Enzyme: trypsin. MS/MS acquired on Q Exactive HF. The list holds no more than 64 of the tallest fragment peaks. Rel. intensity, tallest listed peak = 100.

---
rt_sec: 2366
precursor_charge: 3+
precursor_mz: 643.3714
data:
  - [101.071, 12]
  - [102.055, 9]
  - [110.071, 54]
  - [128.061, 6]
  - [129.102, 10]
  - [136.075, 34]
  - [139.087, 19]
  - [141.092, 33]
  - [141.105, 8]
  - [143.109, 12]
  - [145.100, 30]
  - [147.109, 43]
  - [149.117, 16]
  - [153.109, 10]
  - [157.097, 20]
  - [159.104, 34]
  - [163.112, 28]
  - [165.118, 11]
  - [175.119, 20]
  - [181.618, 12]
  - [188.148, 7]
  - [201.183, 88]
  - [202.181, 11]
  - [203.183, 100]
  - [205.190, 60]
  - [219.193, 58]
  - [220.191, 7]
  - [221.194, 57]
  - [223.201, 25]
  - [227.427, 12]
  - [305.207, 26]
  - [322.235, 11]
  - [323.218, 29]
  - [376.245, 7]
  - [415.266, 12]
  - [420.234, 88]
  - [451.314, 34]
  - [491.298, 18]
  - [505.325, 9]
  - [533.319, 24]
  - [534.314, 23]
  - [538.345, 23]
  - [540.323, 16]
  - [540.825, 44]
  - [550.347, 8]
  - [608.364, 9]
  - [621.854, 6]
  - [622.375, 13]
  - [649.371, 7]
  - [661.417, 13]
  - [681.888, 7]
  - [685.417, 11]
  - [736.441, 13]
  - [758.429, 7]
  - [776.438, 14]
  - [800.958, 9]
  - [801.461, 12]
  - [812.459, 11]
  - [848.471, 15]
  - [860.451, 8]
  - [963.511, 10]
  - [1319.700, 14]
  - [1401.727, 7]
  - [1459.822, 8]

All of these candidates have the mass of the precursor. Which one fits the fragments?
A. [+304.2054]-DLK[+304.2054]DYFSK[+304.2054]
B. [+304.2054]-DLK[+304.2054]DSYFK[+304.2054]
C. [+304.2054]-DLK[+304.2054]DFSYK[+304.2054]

[+304.2054]-DLK[+304.2054]DYFSK[+304.2054], labeled A. Per candidate, the matched b and y ions number 8 for A, 6 for B and 6 for C.

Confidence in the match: 0.90
Explained peaks: Imm-Y 136.075, whole tag 305.207, b1 420.234, y1 451.314, a2 505.325, b2 533.319, y2 538.345, b4²⁺ 540.825, internal LK[+304.2054]D 661.417, y3 685.417, y4 848.471, y5 963.511